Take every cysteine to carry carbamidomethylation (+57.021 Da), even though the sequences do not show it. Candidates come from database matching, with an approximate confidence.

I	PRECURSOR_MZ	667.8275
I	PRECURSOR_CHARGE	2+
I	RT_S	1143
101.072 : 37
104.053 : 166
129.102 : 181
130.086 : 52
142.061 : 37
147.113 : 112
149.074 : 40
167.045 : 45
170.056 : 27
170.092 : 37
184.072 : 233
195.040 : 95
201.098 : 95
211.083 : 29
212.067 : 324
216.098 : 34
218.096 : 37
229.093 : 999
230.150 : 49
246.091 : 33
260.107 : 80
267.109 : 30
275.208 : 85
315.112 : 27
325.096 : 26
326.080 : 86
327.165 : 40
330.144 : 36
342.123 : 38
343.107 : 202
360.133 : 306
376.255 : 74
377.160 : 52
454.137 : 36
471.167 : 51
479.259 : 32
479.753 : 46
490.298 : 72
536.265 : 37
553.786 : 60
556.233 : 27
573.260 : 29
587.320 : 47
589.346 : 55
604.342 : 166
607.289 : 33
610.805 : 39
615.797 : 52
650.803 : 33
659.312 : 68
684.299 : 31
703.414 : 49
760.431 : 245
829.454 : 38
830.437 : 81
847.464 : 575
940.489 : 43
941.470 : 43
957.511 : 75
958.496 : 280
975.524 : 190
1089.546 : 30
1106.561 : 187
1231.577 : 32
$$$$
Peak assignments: y1 +K 147.113; y2 +K 275.208; y3 +T 376.255; y4 +N 490.298; y5 +N 604.342; y6 +V 703.414; y7 +G 760.431; y8 +S 847.464; y9 +Q 975.524; y10 +M 1106.561; y10 2+ 553.786; y11 2+ +N 610.805; b2 +NN 229.093; b3 +M 360.133; y1-H2O 129.102; y1-NH3 130.086; y5-NH3 587.320; y8-H2O 829.454; y8-NH3 830.437; y9-H2O 957.511; y9-NH3 958.496; y9-H2O 2+ 479.259; y9-NH3 2+ 479.753; b2-H2O 211.083; b2-NH3 212.067; b3-H2O 342.123; b3-NH3 343.107; b4-NH3 471.167; a2 201.098; p-NH3 2+ 659.312; QS internal 216.098; NM-CO internal 218.096; TK internal 230.150; NM internal 246.091; MQ internal 260.107; immonium Q 101.072; immonium M 104.053
Call: NNMQSGVNNTKK
How sure: 99%
Modifications: none | Formula: C52H91N19O20S | Calculated monoisotopic mass: 1333.6408 Da | Error: -0.3 ppm | Share of listed intensity explained: 80% | Bonds covered: 11 of 11 | Neutral mass: 1333.640 Da

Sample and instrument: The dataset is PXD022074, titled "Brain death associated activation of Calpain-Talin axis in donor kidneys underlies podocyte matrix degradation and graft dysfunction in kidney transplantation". Sample origin: Homo sapiens. The sample: run type: fraction series; material: kidney cortex biopsy, pooled; fraction: gel slice 21. Cleaved with trypsin. Spectra from Q Exactive HF.